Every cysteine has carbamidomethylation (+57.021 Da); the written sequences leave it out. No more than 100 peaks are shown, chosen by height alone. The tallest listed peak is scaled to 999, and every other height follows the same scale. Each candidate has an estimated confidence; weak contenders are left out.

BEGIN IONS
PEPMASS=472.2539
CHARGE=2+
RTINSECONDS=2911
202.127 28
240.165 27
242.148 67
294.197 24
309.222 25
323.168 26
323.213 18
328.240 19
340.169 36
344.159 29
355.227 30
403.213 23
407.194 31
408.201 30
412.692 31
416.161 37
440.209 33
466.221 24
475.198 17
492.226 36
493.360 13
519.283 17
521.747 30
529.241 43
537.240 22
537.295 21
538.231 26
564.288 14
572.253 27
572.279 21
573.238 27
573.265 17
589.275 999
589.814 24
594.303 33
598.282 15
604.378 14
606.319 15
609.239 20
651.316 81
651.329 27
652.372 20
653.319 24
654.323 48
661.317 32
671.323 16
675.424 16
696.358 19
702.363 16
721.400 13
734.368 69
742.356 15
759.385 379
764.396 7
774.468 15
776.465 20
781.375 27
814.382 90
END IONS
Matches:
#1 ALGIPMADR (0.99)
Elemental formula: C40H70N12O12S
Precursor mass error: -2.6 ppm
Precursor neutral mass: 942.493 Da
Annotated peaks:
* 492.226 = y4
* 589.275 = y5
* 702.363 = y6
* 759.385 = y7
* 242.148 = b3
* 355.227 = b4
* 344.159 = y3-NH3
* 475.198 = y4-NH3
* 572.253 = y5-NH3
* 742.356 = y7-NH3

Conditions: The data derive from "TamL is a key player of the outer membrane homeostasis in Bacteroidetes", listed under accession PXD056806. The sample under study is from Flavobacterium johnsoniae. Sample details: medium: CYE medium. Digested with trypsin. Spectra from timsTOF Pro.